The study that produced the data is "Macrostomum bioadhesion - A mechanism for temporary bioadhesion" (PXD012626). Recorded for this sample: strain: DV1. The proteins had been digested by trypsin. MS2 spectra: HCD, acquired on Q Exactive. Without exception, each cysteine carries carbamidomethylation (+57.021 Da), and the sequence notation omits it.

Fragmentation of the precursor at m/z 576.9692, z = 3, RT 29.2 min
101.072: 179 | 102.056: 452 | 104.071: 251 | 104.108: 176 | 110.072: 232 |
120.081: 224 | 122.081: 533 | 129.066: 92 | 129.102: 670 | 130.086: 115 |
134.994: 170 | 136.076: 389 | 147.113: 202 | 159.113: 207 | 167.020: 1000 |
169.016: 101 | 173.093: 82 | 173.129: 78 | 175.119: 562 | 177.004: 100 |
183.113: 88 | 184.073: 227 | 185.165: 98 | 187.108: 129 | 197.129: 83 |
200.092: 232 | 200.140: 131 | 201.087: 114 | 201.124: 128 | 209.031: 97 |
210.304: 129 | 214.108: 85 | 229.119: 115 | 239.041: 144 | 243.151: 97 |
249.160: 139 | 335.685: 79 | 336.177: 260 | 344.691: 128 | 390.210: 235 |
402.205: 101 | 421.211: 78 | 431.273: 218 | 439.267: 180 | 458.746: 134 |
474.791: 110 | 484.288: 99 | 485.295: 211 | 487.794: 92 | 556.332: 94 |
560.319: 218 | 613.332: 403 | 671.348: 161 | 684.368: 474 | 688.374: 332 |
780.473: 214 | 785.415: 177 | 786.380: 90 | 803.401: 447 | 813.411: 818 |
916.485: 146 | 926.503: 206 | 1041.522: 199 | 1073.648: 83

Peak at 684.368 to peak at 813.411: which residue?
Here the gap is 129.043, a match for glutamate (E) with its residue mass of 129.043.

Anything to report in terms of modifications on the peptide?
The answer is no.

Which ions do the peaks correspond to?
  101.072 immonium Q
  102.056 immonium E
  129.102 y1-H2O
  130.086 y1-NH3
  147.113 y1
  335.685 y5-H2O(2+)
  336.177 y5-NH3(2+)
  344.691 y5(2+)
  402.205 y6(2+)
  431.273 y3
  458.746 y7(2+)
  484.288 b4
  560.319 y4
  613.332 b5
  671.348 y5-NH3
  684.368 b6
  688.374 y5
  785.415 a7
  786.380 y6-NH3
  803.401 y6
  813.411 b7
  916.485 y7
  926.503 b8
  1041.522 b9

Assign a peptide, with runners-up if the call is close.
{"VRDLEAELDQEQRK": "confident, 99%"}
Probably mixed in: SVVQRPLPPVVAPGRR (3+), giving y1 175.119, b2 187.108, y4 485.295, y5 556.332, b7 780.473, b10 1073.648